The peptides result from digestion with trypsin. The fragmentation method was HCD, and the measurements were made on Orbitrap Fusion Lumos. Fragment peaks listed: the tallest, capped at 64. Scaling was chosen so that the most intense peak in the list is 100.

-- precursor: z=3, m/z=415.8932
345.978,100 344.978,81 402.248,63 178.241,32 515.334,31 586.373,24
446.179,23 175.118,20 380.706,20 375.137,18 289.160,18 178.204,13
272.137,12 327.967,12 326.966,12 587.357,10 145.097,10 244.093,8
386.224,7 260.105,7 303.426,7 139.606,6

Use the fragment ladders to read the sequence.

Precursor m/z = 415.8932, charge = 3+, neutral mass = 1244.658 Da.

Series: y; read from: C-terminus; start: water plus a proton (19.018):
y1 175.118: +156.100 = R
y2 289.160: +114.042 = N
y3 402.248: +113.088 = L/I
y4 515.334: +113.086 = L/I
y5 586.373: +71.039 = A
Final y -> MH+: 659.29 = a gap, not read here

Here is the b series, read from the N-terminus and starting from a proton (1.007):
b2 260.105: +259.098 = a gap that may be C + R, or M + Q (this step gives no order)
b3 375.137: +115.032 = D
b4 446.179: +71.042 = A

Across the two ladders, b 446.179 to the complement of y 586.373: 214.12 = a gap that may be L/I + T (this step gives no order)

Putting the steps together: <gap 259.098>DA<gap 214.12>ALLNR. This is not a full sequence. I and L are not distinguished.

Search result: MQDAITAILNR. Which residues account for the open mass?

259.098: MQ, 259.099 by calculation
214.12: IT, 214.132 by calculation
The whole peptide comes to 1244.655 Da, against 1244.658 measured.

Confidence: 0.99
Identified fragments:
| m/z | ion |
|---|---|
| 402.248 | y3 |
| 515.334 | y4 |
| 586.373 | y5 |
| 446.179 | b4 |
| 175.118 | y1 |
| 375.137 | b3 |
| 289.160 | y2 |
| 272.137 | y2-17 |
| 244.093 | int. QD |
| 260.105 | b2 |